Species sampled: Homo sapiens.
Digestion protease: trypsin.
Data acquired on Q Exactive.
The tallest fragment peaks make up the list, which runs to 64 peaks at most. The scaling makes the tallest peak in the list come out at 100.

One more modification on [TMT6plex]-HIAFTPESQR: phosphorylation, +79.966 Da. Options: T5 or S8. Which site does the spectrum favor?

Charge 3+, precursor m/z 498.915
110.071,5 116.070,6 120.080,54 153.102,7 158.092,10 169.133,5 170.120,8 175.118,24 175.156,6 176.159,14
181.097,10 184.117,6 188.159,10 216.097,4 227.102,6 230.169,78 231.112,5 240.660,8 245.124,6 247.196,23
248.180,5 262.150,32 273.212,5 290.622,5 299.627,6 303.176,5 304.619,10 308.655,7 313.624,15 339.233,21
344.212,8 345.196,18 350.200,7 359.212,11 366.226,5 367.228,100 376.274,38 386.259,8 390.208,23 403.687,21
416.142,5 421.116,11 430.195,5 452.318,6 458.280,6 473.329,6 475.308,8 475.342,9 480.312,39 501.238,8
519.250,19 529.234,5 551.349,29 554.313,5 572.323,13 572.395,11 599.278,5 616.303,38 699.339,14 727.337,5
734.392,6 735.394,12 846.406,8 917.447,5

A modification at T5 accounts for y3 at 390.208, y4 at 519.250 and y5 at 616.303, whereas one at S8 does not. The modified residue is T5: [TMT6plex]-HIAFT[Phospho]PESQR.

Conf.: high, 99%
Fragment assignments: 110.071 = immonium H, 120.080 = immonium F, 158.092 = y1-NH3, 175.118 = y1, 184.117 = b1++, 216.097 = int. SQ, 227.102 = int. PE, 230.169 = whole tag, 240.660 = b2++, 303.176 = y2, 308.655 = y5++, 339.233 = a1, 367.228 = b1, 390.208 = y3, 452.318 = a2, 480.312 = b2, 501.238 = y4-H2O, 519.250 = y4, 551.349 = b3, 599.278 = y5-NH3, 616.303 = y5, 699.339 = y6-H3PO4, 846.406 = y7-H3PO4, 917.447 = y8-H3PO4